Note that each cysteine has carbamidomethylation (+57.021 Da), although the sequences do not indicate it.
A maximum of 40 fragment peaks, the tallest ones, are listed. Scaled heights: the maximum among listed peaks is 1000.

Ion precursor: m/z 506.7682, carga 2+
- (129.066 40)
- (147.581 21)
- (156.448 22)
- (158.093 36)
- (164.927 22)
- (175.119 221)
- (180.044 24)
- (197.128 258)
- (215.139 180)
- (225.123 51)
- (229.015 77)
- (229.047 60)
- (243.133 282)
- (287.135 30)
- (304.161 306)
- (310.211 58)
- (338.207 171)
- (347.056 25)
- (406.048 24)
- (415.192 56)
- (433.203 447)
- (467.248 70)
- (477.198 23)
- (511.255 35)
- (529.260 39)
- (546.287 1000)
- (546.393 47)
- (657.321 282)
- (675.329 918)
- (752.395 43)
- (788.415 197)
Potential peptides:
1. (pyro)-QILELEER [99%]
PTMs: cyclisation to pyroglutamate on the N-terminus
Formula: C44H73N11O16
Matched intensity: 91%
Cleavages seen: 6 of 7
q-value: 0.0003
Source protein: Alpha-internexin (INA, Q16352)
Observed mass: 1011.522 Da
Ion assignments: [(175.119, "y1 +R"), (304.161, "y2 +E"), (433.203, "y3 +E"), (546.287, "y4 +L"), (675.329, "y5 +E"), (788.415, "y6 +L"), (225.123, "b2 +(pyro)-QI"), (338.207, "b3 +L"), (467.248, "b4 +E"), (158.093, "y1-NH3"), (287.135, "y2-NH3"), (415.192, "y3-H2O"), (529.260, "y4-NH3"), (657.321, "y5-H2O"), (197.128, "a2"), (310.211, "a3"), (215.139, "LE-CO internal"), (243.133, "LE internal")]

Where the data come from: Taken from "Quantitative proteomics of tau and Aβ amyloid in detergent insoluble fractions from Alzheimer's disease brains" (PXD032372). The sample under study is from Homo sapiens. Conditions of this sample: material: frontal cortex; clinical group: Alzheimer's disease. Proteins were subjected to digestion with trypsin. Fragmentation: HCD; instrument: Orbitrap Eclipse.